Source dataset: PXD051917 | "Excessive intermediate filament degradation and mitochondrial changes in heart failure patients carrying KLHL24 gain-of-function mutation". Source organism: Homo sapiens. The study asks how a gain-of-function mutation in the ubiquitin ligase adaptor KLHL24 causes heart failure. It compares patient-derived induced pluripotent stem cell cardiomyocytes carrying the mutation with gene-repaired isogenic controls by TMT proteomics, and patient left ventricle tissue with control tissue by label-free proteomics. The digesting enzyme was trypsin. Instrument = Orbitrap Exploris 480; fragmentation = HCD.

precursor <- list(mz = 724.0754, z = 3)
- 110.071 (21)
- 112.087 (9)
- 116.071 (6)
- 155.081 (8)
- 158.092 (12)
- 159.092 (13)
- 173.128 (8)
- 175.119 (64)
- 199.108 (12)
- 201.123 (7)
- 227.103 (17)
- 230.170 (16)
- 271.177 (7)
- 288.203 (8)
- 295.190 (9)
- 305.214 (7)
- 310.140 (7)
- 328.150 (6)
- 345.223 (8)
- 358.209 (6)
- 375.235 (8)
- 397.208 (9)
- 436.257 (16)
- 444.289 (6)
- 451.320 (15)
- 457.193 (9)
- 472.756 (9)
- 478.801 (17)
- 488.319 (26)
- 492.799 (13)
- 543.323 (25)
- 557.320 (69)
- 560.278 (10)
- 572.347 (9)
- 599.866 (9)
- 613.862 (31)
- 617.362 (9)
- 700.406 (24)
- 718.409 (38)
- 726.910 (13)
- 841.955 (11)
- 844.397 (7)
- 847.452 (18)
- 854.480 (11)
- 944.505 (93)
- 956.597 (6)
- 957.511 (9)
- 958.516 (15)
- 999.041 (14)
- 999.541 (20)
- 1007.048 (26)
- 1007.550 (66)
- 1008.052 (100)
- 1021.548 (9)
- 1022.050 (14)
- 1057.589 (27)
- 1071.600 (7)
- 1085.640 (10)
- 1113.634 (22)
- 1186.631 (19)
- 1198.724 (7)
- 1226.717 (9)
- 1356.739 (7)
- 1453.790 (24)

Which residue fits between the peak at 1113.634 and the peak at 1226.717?
Observed difference: 113.083. Matching residue: leucine or isoleucine (L/I). Residue mass: 113.084.

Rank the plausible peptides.
(tmtpro)-RQQPGIELPETELSLR - very strong, 99%

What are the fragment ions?
  112.087 R-NH3 immonium
  155.081 int. PG
  158.092 y1-NH3
  173.128 int. LS-CO
  175.119 y1
  199.108 int. PE-CO
  201.123 int. LS
  227.103 int. PE
  271.177 y2-NH3
  288.203 y2
  295.190 b2^2+
  305.214 tag ion
  310.140 int. PET-H2O
  328.150 int. PET
  358.209 y3-NH3
  375.235 y3
  397.208 int. PGIE
  436.257 b5^2+
  457.193 int. PETE
  472.756 y8^2+
  488.319 y4
  492.799 b6^2+
  557.320 b7^2+
  572.347 b2-NH3
  613.862 b8^2+
  617.362 y5
  700.406 b3-NH3
  718.409 y6
  726.910 b10^2+
  841.955 b12^2+
  847.452 y7
  854.480 b5-NH3
  944.505 y8
  1057.589 y9
  1085.640 a7
  1113.634 b7
  1186.631 y10
  1198.724 a8
  1226.717 b8
  1356.739 y12
  1453.790 y13

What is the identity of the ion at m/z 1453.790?
m/z 1453.790 is labelled y13, which refers to the last 13 residues (PGIELPETELSLR), charge 1+.

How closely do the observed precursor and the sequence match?
With a calculated m/z of 724.0766, the error comes to -1.6 ppm.

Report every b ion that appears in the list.
b2, b5, b6, b7, b8, b10 and b12.

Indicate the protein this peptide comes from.
Zinc finger protein 512 (ZNF512, Q96ME7), residues 507 to 522.